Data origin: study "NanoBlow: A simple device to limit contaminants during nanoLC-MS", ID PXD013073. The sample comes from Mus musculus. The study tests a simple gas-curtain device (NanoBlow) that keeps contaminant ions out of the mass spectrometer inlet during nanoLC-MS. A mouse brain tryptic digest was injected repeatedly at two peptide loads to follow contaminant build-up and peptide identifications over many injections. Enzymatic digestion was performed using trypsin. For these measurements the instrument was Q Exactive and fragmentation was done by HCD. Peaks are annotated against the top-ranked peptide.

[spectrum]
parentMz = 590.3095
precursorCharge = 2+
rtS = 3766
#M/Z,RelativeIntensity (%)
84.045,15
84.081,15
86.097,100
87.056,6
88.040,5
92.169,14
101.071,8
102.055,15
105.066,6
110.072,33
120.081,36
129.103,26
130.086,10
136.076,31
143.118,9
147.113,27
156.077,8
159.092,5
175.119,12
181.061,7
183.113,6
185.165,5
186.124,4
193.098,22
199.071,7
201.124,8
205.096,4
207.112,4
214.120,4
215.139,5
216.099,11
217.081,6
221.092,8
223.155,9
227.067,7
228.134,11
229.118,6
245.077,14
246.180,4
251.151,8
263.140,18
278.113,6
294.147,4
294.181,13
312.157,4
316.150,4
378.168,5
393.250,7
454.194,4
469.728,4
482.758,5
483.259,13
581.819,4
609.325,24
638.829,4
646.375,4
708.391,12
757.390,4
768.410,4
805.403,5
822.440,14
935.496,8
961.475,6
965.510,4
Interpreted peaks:
y1: 147.113
y2: 294.181
y3: 393.250
y5: 609.325
y6: 708.391
y7: 822.440
b2: 245.077
y1-H2O: 129.103
y1-NH3: 130.086
y7-NH3: 805.403
b2-H2O: 227.067
b4-H2O: 454.194
a1: 102.055
a2: 217.081
internal NV-CO: 186.124
internal DL-CO: 201.124
internal NV: 214.120
internal LN: 228.134
internal DL: 229.118
internal VSE: 316.150
imm(E-H2O): 84.045
imm(K-NH3): 84.081
imm(L/I): 86.097
imm(N): 87.056
imm(D): 88.040
imm(F): 120.081
Best candidate: EDLNVSEVFK - 0.90
Mods: none; Chemical formula: C52H82N12O19; Theoretical neutral mass: 1178.5819 Da; Intensity explained: 55%; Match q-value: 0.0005; From protein: Ras-related protein Rab-23 (Rab23, P35288); Neutral mass: 1178.604 Da; Order not fixed by the main ion series: E1-D2, S6-E7